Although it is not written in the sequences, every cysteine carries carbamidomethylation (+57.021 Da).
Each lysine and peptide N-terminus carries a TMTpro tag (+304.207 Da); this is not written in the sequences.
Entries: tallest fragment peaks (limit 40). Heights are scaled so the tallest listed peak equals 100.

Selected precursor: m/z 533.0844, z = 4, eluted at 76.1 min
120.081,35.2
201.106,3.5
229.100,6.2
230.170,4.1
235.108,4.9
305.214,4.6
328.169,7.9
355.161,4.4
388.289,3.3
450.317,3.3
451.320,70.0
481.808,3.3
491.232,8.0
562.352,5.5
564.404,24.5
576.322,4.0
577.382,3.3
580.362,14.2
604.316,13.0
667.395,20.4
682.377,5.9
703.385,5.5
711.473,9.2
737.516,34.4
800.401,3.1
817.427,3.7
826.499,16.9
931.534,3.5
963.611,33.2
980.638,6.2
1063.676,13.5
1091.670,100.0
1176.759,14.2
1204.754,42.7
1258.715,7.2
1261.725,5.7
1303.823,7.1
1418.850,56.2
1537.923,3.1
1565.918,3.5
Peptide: KPEQIVDFLK [99%]
Molecular formula: C81[13C]21H168N16[15N]6O25; Theoretical neutral mass: 2128.3078 Da; Matched intensity: 76%; From protein: Protein phosphatase 6, regulatory subunit 3 (Ppp6r3, A0ABK0LZ23); Residues: 135-144; Observed mass: 2128.308 Da; Stretches of unproven order: P2-E3
Annotation:
120.081,35.2 [immonium F]
201.106,3.5 [?]
229.100,6.2 [?]
230.170,4.1 [?]
235.108,4.9 [?]
305.214,4.6 [whole tag]
328.169,7.9 [?]
355.161,4.4 [internal PEQ]
388.289,3.3 [?]
450.317,3.3 [?]
451.320,70.0 [y1]
481.808,3.3 [?]
491.232,8.0 [?]
562.352,5.5 [?]
564.404,24.5 [y2]
576.322,4.0 [?]
577.382,3.3 [?]
580.362,14.2 [?]
604.316,13.0 [?]
667.395,20.4 [?]
682.377,5.9 [?]
703.385,5.5 [?]
711.473,9.2 [y3]
737.516,34.4 [b1]
800.401,3.1 [?]
817.427,3.7 [?]
826.499,16.9 [y4]
931.534,3.5 [?]
963.611,33.2 [b3]
980.638,6.2 [?]
1063.676,13.5 [a4]
1091.670,100.0 [b4]
1176.759,14.2 [a5]
1204.754,42.7 [b5]
1258.715,7.2 [?]
1261.725,5.7 [?]
1303.823,7.1 [b6]
1418.850,56.2 [b7]
1537.923,3.1 [a8]
1565.918,3.5 [b8]

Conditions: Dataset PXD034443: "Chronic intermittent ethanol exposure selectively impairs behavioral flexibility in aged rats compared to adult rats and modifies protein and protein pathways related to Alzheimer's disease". The biological source of the sample is Rattus norvegicus. Sample conditions: material: hippocampus; time: aged (70 weeks old at start); tmt mix: ethanol gavage and water gavage rats; fraction: 12. Proteins were proteolysed with trypsin. MS instrument: Q Exactive HF.